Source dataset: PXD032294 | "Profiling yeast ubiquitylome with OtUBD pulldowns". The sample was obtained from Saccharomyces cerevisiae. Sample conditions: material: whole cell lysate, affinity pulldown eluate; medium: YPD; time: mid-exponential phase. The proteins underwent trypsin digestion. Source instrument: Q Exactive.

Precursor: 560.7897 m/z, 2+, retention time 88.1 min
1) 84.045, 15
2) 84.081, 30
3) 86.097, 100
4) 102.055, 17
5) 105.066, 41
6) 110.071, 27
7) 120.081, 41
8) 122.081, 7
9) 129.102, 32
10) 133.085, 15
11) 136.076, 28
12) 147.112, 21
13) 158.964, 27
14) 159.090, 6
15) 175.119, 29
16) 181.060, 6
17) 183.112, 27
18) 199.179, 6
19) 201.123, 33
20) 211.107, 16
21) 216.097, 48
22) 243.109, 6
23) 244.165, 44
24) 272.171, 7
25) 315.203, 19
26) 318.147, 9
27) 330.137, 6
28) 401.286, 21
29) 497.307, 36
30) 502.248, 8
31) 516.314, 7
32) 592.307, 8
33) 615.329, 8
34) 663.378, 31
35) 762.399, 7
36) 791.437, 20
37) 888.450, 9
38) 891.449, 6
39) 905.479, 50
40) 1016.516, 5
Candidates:
1. SQNQFDLIR, probability 99%
Mods: none; Elemental formula: C48H77N15O16; Bonds covered: 6 of 8; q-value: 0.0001; Protein: Spindle pole body component SPC98 (SPC98, P53540); Residues: 675-683; Neutral mass: 1119.565 Da; Order taken from the database: S1-Q2
Fragment ions: imm Q-NH3 = 84.045 | imm L/I = 86.097 | imm F = 120.081 | y1 = 175.119 | b2 = 216.097 | internal QN = 243.109 | b3 = 330.137 | y3 = 401.286 | y4 = 516.314 | y5 = 663.378 | y6 = 791.437 | y7-NH3 = 888.450 | y7 = 905.479 | y8-NH3 = 1016.516